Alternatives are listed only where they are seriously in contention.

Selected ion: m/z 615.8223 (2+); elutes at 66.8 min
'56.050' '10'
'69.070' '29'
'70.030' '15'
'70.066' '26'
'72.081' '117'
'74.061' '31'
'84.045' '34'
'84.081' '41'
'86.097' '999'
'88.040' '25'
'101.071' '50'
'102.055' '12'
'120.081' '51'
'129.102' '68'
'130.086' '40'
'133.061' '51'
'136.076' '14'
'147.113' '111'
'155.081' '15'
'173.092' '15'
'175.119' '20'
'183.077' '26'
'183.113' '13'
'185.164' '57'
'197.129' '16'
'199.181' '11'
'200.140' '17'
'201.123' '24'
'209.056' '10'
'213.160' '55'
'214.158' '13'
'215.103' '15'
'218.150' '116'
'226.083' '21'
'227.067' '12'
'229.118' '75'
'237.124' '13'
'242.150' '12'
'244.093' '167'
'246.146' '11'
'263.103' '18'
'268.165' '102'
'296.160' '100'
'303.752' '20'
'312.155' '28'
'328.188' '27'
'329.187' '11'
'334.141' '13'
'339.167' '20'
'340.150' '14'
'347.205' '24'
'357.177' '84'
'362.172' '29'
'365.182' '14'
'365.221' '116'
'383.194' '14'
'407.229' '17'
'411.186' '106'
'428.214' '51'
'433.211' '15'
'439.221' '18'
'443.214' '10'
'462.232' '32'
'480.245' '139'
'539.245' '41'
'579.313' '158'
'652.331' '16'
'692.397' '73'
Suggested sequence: [Gln->pyro-Glu]-QAIDQIVDFAK - 99%
PTMs: cyclisation to pyroglutamate on the N-terminus; Molecular formula: C56H87N13O18; Theoretical neutral mass: 1229.6292 Da; Precursor mass error: +0.7 ppm; Intensity explained: 87%; Bond coverage: 9 of 10; Protein match: Adenine phosphoribosyltransferase (apt, A0A3F3GYN1); Position in protein: 38-48; Measured neutral mass: 1229.630 Da
Marked peaks: 72.08 is immonium V, 84.05 is a1+, 84.08 is immonium K-NH3, 86.10 is immonium L/I, 88.04 is immonium D, 101.07 is immonium Q, 120.08 is immonium F, 129.10 is y1-H2O+, 130.09 is y1-NH3+, 147.11 is y1+, 155.08 is a2+, 183.08 is b2+, 185.16 is int. IV-CO, 200.14 is y2-H2O+, 201.12 is y2-NH3+, 213.16 is int. IV, 215.10 is int. VD, 218.15 is y2+, 229.12 is int. ID, 242.15 is int. QI, 244.09 is int. DQ, 263.10 is int. DF, 268.17 is a3+, 296.16 is b3+, 328.19 is int. IVD, 334.14 is int. DFA, 347.21 is y3-H2O+, 357.18 is int. IDQ, 362.17 is int. VDF, 365.22 is y3+, 383.19 is a4+, 411.19 is b4+, 428.21 is int. AIDQ, 433.21 is int. VDFA, 462.23 is y4-H2O+, 480.25 is y4+, 539.25 is b5+, 579.31 is y5+, 652.33 is b6+, 692.40 is y6+

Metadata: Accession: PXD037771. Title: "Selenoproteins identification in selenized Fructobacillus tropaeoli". The origin of the sample is Fructobacillus tropaeoli. The sample: strain: CRL 2034; material: cell-free extract; medium: MRSf; time: 24 h growth; extract: size-exclusion chromatography selenium peak fraction, trypsin digest. Digestion protease: trypsin. Spectra from Q Exactive HF, fragmentation method HCD.